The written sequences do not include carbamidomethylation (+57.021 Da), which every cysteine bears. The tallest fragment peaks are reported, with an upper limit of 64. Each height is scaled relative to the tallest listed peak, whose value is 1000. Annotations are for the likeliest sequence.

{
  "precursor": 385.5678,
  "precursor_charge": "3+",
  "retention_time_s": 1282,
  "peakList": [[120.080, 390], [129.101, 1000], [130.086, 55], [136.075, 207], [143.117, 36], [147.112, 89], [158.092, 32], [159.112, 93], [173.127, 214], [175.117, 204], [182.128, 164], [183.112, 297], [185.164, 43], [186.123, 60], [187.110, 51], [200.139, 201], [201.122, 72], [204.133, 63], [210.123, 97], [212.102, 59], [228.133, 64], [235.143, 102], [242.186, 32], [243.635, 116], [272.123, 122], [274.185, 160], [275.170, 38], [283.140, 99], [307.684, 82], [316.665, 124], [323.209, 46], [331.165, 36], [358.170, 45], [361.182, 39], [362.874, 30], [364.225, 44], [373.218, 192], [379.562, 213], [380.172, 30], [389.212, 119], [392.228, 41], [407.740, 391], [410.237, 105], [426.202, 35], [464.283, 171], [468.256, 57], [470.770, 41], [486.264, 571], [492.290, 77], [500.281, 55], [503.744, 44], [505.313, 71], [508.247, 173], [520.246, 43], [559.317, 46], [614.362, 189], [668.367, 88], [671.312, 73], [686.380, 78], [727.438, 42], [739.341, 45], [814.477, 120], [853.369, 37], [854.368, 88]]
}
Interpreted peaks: 129.101 y1-H2O | 130.086 y1-NH3 | 147.112 y1 | 186.123 y2-H2O | 187.110 y2-NH3 | 200.139 a2 | 204.133 y2 | 210.123 b2-H2O | 228.133 b2 | 243.635 y5^2+ | 275.170 y3 | 283.140 internal PNA | 307.684 y6^2+ | 323.209 b3-H2O | 364.225 y7^2+ | 379.562 parent-H2O^3+ | 389.212 y4 | 407.740 y8^2+ | 410.237 b4-H2O | 464.283 y9^2+ | 486.264 y5 | 614.362 y6 | 727.438 y7 | 814.477 y8
Proposed sequence: QVISLKPNAGK
Estimated confidence: 99%
Molecular formula: C51H91N15O15 | Error: -0.3 ppm | Share of listed intensity explained: 51% | Protein: MHD domain-containing protein (apm-3, Q20736) | Residues: 278-288 | Taxon: Caenorhabditis elegans | Observed mass: 1153.682 Da | Order not fixed by the main ion series: Q1-V2

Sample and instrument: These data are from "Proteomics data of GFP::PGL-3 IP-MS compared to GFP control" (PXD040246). Sampled organism(s): Caenorhabditis elegans. The sample: material: embryos; treatment: heat stress (26 °C); extract: GFP-Trap immunoprecipitation. The proteins had been digested by trypsin. Measured on Orbitrap Exploris 480 (HCD).